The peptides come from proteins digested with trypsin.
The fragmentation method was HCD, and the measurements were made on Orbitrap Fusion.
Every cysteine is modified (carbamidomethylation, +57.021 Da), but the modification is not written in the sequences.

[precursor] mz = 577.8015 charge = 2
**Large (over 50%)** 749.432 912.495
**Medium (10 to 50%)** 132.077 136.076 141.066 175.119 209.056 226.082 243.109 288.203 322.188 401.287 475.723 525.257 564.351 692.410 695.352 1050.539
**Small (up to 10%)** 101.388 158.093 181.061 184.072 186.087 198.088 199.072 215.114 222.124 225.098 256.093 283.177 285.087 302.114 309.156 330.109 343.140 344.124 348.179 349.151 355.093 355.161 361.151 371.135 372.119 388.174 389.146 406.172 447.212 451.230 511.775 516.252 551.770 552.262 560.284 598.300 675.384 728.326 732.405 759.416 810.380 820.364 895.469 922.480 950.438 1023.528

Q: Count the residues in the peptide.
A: A total of 9 residues.

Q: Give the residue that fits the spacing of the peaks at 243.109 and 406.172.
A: The residue matching the gap of 163.063 is tyrosine (Y), residue mass 163.063.

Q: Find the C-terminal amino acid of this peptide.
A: Arginine, written R.

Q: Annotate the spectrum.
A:
imm Y 136.076
y1-NH3 158.093
y1 175.119
GQ internal 186.087
a2 215.114
b2-H2O 225.098
b2-NH3 226.082
b2 243.109
y2 288.203
QYG internal 349.151
b3-NH3 389.146
y3 401.287
b3 406.172
y4 564.351
y5-NH3 675.384
y5 692.410
y6-NH3 732.405
y6 749.432
y7-NH3 895.469
y7 912.495
y8-NH3 1023.528

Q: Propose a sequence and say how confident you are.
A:
1. NQYGQYLIR 99%